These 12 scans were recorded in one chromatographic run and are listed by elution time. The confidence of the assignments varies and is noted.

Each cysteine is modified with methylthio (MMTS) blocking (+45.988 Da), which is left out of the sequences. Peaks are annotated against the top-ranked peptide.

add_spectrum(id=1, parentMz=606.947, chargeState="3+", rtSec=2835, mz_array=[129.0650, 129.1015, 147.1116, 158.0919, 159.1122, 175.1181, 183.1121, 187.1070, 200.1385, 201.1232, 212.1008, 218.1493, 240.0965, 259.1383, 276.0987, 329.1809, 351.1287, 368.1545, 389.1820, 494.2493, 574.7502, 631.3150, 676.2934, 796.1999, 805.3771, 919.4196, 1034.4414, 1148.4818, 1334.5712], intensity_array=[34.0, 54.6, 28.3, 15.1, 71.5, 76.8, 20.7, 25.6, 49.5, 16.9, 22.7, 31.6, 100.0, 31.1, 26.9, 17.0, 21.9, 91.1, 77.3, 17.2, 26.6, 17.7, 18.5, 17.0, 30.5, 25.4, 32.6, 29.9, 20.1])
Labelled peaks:
* 147.11 = y1
* 218.15 = y2
* 494.25 = y4
* 631.32 = y5
* 805.38 = y7
* 919.42 = y8
* 1034.44 = y9
* 1148.48 = y10
* 574.75 = y10++
* 1334.57 = y12
* 129.10 = y1-H2O
* 200.14 = y2-H2O
* 201.12 = y2-NH3
* 329.18 = y3-H2O
* 240.10 = b2-H2O
* 368.15 = b3-H2O
* 159.11 = int(VS-CO)
* 187.11 = int(VS)
Ranking:
1. EQQVSVNN(+0.98)NSSHFEAK	fairly confident, 85%
2. EQQVSVN(+0.98)NNSSHFEAK	doubtful, 10%
3. EQQVSVNNN(+0.98)SSHFEAK	doubtful, 5%
Localization is not certain.
Calculated mass: 1817.8180 Da
From protein: ATP-dependent bile acid permease (YBT1, P32386)

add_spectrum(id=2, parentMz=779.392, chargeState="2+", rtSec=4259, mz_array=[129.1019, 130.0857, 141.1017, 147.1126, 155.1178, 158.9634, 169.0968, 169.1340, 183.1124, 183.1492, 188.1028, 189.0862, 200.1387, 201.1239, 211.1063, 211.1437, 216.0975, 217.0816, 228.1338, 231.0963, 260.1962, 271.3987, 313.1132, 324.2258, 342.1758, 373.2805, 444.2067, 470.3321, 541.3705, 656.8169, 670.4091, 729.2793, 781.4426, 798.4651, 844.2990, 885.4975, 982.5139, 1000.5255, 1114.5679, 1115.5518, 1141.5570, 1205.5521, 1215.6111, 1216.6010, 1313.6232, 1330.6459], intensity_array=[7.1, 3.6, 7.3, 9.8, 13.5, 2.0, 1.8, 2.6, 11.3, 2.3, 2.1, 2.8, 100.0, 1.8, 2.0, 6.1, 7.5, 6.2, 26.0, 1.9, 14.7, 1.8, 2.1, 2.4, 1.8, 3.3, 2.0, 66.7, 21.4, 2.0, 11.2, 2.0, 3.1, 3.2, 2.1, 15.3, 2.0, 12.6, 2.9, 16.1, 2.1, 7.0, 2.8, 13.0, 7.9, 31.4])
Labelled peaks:
* 147.11 = y1
* 260.20 = y2
* 373.28 = y3
* 470.33 = y4
* 541.37 = y5
* 670.41 = y6
* 798.47 = y7
* 885.50 = y8
* 1000.53 = y9
* 1115.55 = y10
* 1216.60 = y11
* 1330.65 = y12
* 228.13 = b2
* 342.18 = b3
* 129.10 = y1-H2O
* 130.09 = y1-NH3
* 781.44 = y7-NH3
* 982.51 = y9-H2O
* 1313.62 = y12-NH3
* 656.82 = y12-H2O++
* 211.11 = b2-NH3
* 200.14 = a2
* 141.10 = int(AP-CO)
* 169.10 = int(AP)
* 183.15 = int(PI-CO)
* 188.10 = int(NT-CO)
* 189.09 = int(TN(+0.98)-CO)
* 211.14 = int(PI)
* 216.10 = int(NT)
* 217.08 = int(TN(+0.98))
* 324.23 = int(PIL)
* 444.21 = int(INTN(+0.98))
Ranking:
1. NINTN(+0.98)DSQEAPILK	fairly confident, 90%
Calculated mass: 1556.7682 Da
From protein: Transcriptional activator of sulfur metabolism MET4 (MET4, P32389)

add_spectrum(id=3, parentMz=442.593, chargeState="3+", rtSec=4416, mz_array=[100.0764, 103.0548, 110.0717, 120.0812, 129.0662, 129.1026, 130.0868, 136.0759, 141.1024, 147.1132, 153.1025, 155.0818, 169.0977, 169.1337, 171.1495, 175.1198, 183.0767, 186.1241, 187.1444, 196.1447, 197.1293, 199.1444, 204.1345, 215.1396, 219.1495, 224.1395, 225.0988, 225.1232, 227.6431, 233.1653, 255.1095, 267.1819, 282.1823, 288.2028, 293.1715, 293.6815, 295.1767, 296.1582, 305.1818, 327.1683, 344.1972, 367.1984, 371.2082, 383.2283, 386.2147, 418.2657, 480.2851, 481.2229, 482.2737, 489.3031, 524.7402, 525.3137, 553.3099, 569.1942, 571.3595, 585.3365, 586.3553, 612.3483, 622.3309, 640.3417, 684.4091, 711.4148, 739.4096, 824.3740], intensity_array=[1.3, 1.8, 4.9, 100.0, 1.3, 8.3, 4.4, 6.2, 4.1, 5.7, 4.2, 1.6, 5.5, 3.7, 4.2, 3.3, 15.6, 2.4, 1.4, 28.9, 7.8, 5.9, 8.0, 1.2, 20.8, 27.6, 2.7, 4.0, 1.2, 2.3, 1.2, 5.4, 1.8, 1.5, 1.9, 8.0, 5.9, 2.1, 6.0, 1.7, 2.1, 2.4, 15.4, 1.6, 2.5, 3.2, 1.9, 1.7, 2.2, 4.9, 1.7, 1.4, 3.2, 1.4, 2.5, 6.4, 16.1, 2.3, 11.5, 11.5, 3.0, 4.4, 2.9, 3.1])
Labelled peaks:
* 147.11 = y1
* 204.13 = y2
* 305.18 = y3
* 418.27 = y4
* 489.30 = y5
* 586.36 = y6
* 293.68 = y6++
* 482.27 = b4
* 553.31 = b5
* 640.34 = b6
* 739.41 = b7
* 129.10 = y1-H2O
* 130.09 = y1-NH3
* 186.12 = y2-H2O
* 255.11 = b2-NH3
* 622.33 = b6-H2O
* 525.31 = a5
* 612.35 = a6
* 711.41 = a7
* 282.18 = int(PIA)
* 383.23 = int(PAIT)
Ranking:
1. DRPIASVPAITGK picked at isotope +1	confident, 99%
Calculated mass: 1323.7510 Da
From protein: Serine/threonine-protein phosphatase 2B catalytic subunit A1 (CNA1, P23287)

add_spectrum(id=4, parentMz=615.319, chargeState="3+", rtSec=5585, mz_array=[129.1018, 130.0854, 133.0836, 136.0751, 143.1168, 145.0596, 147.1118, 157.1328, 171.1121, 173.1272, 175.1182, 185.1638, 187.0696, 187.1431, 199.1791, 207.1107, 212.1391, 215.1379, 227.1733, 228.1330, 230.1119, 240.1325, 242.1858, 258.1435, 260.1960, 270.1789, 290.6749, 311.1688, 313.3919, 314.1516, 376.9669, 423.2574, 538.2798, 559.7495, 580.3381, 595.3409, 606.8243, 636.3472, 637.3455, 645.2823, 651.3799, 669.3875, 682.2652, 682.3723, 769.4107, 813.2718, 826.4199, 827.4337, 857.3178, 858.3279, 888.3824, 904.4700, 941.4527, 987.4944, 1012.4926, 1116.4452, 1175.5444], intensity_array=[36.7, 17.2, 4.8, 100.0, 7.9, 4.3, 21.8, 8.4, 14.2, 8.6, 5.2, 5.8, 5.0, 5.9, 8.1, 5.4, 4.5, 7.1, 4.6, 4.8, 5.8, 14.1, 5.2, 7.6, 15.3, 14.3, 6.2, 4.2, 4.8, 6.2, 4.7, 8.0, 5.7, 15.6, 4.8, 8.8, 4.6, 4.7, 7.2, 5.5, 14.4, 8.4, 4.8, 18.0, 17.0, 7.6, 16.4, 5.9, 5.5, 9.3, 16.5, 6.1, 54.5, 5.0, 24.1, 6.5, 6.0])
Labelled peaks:
* 147.11 = y1
* 260.20 = y2
* 423.26 = y3
* 595.34 = y5
* 682.37 = y6
* 769.41 = y7
* 826.42 = y8
* 941.45 = y9
* 1012.49 = y10
* 1175.54 = y11
* 171.11 = b2
* 270.18 = b3
* 669.39 = b7
* 129.10 = y1-H2O
* 130.09 = y1-NH3
* 580.34 = b6-H2O
* 651.38 = b7-H2O
* 143.12 = a2
* 242.19 = a3
* 145.06 = int(GS)
* 187.07 = int(AN(+0.98))
* 228.13 = int(VQ)
* 230.11 = int(QT)
* 136.08 = imm(Y)
Ranking:
1. IGVVQTAYAN(+0.98)GSSTAYIK	confident, 99%
Calculated mass: 1842.9363 Da
From protein: Phosphoacetylglucosamine mutase (PCM1, P38628)

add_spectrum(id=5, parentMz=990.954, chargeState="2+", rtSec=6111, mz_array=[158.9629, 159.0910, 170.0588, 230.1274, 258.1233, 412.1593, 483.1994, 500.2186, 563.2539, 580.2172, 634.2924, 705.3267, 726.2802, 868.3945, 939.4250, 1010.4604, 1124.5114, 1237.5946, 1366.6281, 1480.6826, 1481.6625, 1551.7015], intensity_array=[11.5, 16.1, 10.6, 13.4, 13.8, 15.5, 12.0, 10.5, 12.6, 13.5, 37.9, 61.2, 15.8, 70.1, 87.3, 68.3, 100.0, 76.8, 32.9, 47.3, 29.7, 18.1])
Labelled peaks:
* 1366.63 = y12
* 1480.68 = y14
* 500.22 = b4
* 159.09 = imm(W)
Ranking:
1. WESPGGANDMTQFPSDLK picked at isotope +1	doubtful, 30%

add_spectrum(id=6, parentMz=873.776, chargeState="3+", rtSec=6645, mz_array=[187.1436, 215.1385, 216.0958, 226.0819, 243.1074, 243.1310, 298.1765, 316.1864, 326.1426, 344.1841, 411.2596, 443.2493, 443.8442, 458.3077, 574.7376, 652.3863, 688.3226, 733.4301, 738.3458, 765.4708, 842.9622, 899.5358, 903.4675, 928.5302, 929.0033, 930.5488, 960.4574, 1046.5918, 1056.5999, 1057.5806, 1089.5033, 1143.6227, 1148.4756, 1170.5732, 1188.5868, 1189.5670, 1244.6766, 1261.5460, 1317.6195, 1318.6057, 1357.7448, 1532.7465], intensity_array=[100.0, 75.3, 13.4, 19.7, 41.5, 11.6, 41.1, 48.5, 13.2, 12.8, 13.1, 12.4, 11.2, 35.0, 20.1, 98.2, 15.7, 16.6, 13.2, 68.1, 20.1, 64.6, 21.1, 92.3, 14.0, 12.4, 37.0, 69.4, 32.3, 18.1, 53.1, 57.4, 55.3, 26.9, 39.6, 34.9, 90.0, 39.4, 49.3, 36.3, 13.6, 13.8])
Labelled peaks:
* 458.31 = y4
* 652.39 = y6
* 765.47 = y7
* 928.53 = y8
* 1056.60 = y9
* 1143.62 = y10
* 1244.68 = y11
* 1357.74 = y12
* 1188.59 = y21++
* 243.11 = b2
* 688.32 = b6
* 1148.48 = b10
* 574.74 = b10++
* 1261.55 = b11
* 738.35 = b13++
* 226.08 = b2-NH3
* 326.14 = b3-H2O
* 187.14 = int(IT-CO)
* 215.14 = int(IT)
* 216.10 = int(SQ)
* 443.25 = int(DLIT)
Ranking:
1. NQTSKEEESDLITSQYLGHGIIR picked at isotope +1	confident, 99%
Calculated mass: 2617.2984 Da
From protein: RING finger protein ETP1 (ETP1, P38748)

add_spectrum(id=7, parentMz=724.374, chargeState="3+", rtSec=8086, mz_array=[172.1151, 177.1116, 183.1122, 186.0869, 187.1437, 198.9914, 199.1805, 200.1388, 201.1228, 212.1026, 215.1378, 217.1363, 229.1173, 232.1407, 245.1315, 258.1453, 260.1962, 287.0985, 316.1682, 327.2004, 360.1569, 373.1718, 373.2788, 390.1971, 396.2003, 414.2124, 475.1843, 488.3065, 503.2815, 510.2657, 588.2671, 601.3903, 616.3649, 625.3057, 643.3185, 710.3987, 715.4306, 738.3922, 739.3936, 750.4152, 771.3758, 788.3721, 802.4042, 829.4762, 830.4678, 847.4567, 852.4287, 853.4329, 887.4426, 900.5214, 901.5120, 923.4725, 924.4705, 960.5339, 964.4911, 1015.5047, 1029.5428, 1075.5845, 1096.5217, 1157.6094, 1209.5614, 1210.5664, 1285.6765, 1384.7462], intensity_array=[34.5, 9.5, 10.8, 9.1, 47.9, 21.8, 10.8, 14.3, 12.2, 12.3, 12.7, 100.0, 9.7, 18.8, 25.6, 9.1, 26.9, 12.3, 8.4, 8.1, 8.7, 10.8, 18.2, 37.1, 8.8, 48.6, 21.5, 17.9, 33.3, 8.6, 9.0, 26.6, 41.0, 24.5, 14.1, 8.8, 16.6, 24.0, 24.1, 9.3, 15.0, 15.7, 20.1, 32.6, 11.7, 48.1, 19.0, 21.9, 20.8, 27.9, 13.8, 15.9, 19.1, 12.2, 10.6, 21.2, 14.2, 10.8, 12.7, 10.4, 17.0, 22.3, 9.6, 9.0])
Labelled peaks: nothing assigned
Ranking: no confident match

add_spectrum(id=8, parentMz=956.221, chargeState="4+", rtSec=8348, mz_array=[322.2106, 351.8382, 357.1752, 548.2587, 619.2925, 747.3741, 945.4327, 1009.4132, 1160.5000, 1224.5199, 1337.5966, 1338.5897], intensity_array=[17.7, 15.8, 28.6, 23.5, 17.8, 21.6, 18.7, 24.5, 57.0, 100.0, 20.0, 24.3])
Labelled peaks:
* 548.26 = y4
* 619.29 = y5
* 1009.41 = y8
* 1224.52 = y10
* 1337.60 = y11
* 357.18 = b3
* 1160.50 = y10-CH4SO
* 1338.59 = y11 iso1
Ranking:
1. LNESPLQGTNKPGISEAFISNVNAISQENM(+15.99)ANMQR picked at isotope +3	tentative, 55%

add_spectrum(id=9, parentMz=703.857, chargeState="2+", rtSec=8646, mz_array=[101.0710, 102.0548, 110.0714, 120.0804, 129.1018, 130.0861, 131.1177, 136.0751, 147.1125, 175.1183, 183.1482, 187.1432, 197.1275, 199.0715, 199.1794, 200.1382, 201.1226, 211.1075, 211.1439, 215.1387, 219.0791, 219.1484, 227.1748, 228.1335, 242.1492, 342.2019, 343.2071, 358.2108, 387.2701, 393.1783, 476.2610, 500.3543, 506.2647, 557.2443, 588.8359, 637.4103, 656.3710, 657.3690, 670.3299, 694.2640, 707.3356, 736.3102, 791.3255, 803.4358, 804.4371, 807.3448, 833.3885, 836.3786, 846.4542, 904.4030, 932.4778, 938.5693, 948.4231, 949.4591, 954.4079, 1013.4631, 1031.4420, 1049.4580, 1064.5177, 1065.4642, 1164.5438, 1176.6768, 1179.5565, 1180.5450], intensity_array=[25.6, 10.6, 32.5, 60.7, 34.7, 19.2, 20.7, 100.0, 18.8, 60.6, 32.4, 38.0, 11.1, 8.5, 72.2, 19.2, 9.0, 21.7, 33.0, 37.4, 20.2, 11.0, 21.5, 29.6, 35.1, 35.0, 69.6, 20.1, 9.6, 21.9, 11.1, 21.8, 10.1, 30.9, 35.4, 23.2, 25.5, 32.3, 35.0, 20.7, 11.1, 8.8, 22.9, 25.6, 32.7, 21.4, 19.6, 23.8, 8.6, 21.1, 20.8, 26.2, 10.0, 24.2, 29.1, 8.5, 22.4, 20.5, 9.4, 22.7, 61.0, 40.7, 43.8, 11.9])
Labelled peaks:
* 175.12 = y1
* 343.21 = y3
* 694.26 = y6
* 807.34 = y7
* 954.41 = y8
* 1164.54 = y10
* 242.15 = b2
* 358.21 = int(PLF)
* 101.07 = imm(Q)
* 120.08 = imm(F)
Ranking:
1. IQPLFISCDPAR picked at isotope +1	confident, 99%
Calculated mass: 1404.6894 Da
From protein: Protein SCO2, mitochondrial (SCO2, P38072)

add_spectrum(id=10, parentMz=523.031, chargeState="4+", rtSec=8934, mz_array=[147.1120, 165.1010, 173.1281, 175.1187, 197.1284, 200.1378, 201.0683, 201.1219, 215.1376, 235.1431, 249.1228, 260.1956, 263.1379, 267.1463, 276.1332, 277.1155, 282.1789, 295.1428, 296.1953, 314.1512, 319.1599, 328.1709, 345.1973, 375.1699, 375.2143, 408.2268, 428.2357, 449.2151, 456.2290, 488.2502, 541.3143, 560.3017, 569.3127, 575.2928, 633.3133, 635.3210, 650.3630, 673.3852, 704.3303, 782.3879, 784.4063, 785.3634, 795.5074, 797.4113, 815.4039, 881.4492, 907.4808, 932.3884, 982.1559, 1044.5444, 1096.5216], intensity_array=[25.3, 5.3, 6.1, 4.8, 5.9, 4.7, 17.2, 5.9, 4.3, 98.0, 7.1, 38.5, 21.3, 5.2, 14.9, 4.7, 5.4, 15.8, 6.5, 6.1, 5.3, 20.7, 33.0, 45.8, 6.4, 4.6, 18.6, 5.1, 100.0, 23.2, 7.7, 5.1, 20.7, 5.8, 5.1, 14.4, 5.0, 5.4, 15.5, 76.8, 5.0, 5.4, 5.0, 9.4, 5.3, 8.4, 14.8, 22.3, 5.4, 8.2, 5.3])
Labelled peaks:
* 147.11 = y1
* 260.20 = y2
* 560.30 = y5
* 673.39 = y6
* 907.48 = y8
* 328.17 = b3
* 456.23 = b4
* 569.31 = b5
* 1044.54 = b9
* 428.24 = a4
* 541.31 = a5
Ranking:
1. RGNQIFQSLHSFLANDLK picked at isotope +1	confident, 98%
Calculated mass: 2087.0912 Da
From protein: UPF0674 endoplasmic reticulum membrane protein YNR021W (YNR021W, P53723)

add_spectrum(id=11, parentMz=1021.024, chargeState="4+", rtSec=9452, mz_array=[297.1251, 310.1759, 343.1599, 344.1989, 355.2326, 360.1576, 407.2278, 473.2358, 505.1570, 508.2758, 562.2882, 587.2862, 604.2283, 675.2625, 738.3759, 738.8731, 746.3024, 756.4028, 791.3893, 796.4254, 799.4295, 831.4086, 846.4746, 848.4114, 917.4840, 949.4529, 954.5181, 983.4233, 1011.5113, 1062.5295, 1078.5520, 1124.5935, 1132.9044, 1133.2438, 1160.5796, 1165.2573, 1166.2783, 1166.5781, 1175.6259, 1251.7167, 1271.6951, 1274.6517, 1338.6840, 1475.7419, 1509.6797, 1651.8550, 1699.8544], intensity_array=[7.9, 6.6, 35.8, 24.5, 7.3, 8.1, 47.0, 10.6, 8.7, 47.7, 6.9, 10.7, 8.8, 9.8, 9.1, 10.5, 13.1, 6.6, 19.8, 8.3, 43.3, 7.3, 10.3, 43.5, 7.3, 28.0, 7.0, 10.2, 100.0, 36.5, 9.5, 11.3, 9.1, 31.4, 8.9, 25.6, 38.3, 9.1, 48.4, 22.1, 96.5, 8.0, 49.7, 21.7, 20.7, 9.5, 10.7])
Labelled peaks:
* 310.18 = y2
* 407.23 = y3
* 508.28 = y4
* 791.39 = y7
* 848.41 = y8
* 949.45 = y9
* 1062.53 = y10
* 1175.63 = y11
* 1338.68 = y12
* 1475.74 = y13
* 738.38 = y13++
* 831.41 = y14++
* 1132.90 = y29+++
* 1165.26 = y30+++
* 344.20 = b3
* 473.24 = b4
* 587.29 = b5
* 796.43 = b14++
* 343.16 = int(VEN)
* 360.16 = int(MVE)
* 738.87 = y13++ iso1
* 1133.24 = y29+++ iso1
Ranking:
1. LMVENPPPYILARPNEDNILEWHYIITGPADTPYK picked at isotope +1	leaning, 80%

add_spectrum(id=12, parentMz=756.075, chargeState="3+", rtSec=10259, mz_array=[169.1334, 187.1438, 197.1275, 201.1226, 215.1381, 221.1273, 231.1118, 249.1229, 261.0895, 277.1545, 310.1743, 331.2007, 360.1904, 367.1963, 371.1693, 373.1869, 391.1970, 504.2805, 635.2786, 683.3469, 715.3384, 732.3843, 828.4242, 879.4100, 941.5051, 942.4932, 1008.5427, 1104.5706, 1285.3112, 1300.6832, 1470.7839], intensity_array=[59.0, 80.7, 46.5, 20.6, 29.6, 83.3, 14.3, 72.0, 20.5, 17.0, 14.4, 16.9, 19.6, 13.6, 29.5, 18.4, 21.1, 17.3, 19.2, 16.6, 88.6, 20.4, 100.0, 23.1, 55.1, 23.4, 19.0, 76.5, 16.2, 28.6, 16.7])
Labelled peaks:
* 310.17 = y2
* 367.20 = y3
* 715.34 = y6
* 828.42 = y7
* 941.51 = y8
* 1104.57 = y9
* 1300.68 = y11
* 1470.78 = y13
* 249.12 = b2
* 683.35 = b6
* 231.11 = b2-H2O
* 221.13 = a2
* 169.13 = int(PV-CO)
* 187.14 = int(IT-CO)
* 197.13 = int(PV)
* 201.12 = int(IS)
* 215.14 = int(IT)
* 277.15 = int(YI)
* 360.19 = int(PVY)
* 373.19 = int(ISW(+3.99)-H2O)
* 391.20 = int(ISW(+3.99))
* 504.28 = int(IISW(+3.99))
Ranking:
1. TFITGYIGLPVYIISW(+3.99)AGYK	fairly confident, 85%
Calculated mass: 2265.2085 Da
From protein: Dicarboxylic amino acid permease (DIP5, P53388)

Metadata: Sampled organism(s): Saccharomyces cerevisiae. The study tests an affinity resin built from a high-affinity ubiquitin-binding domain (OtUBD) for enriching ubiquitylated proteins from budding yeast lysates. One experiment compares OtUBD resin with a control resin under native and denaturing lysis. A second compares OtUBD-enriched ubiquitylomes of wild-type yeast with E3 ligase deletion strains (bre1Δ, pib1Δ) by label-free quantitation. The sample: material: whole cell lysate, affinity pulldown eluate; medium: YPD; time: mid-exponential phase. Protease: trypsin. Measured on Q Exactive.